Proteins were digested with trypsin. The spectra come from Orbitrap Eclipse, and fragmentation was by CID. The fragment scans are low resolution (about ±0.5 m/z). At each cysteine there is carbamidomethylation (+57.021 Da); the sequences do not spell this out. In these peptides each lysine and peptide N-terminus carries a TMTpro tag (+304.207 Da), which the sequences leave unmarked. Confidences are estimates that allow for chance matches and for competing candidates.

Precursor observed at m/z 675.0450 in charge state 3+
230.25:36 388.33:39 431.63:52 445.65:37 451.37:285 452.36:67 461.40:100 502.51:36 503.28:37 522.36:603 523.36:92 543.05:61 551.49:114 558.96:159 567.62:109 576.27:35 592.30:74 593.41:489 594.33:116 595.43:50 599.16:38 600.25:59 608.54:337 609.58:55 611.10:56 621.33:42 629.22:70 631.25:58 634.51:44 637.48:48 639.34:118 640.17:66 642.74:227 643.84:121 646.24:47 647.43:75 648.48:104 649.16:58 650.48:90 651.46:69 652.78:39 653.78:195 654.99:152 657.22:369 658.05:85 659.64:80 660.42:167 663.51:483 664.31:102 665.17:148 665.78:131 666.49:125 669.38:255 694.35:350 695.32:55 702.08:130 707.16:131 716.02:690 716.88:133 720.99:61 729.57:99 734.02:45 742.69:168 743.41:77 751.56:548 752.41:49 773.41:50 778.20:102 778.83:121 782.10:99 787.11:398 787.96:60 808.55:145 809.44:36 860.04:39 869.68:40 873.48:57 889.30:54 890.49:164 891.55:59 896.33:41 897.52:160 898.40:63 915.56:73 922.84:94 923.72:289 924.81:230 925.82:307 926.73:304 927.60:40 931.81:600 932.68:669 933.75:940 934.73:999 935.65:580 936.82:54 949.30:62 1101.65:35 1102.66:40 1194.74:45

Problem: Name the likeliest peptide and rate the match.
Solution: RPSASSPNNNTAAK
Confidence: 99%

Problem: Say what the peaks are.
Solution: [(451.37, "y1"), (452.36, "y1 isotope"), (461.40, "b1"), (522.36, "y2"), (523.36, "y2 isotope"), (551.49, "b8++"), (567.62, "y8++"), (593.41, "y3"), (594.33, "y3 isotope"), (608.54, "b9++"), (665.78, "b10++"), (669.38, "precursor-H2O+++"), (694.35, "y4"), (695.32, "y4 isotope"), (716.02, "b11++"), (751.56, "b12++"), (782.10, "y13++"), (787.11, "b13++"), (808.55, "y5"), (809.44, "y5 isotope"), (873.48, "b6-NH3"), (890.49, "b6"), (891.55, "b6 isotope"), (1101.65, "b8")]

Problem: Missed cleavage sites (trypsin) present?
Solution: Missed cleavages: none.

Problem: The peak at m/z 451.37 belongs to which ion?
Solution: m/z 451.37 represents y1, namely the last residue (K), charge 1+.

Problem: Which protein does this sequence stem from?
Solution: Lysine-specific demethylase PHF2 (PHF2, O75151), residues 1054 to 1067.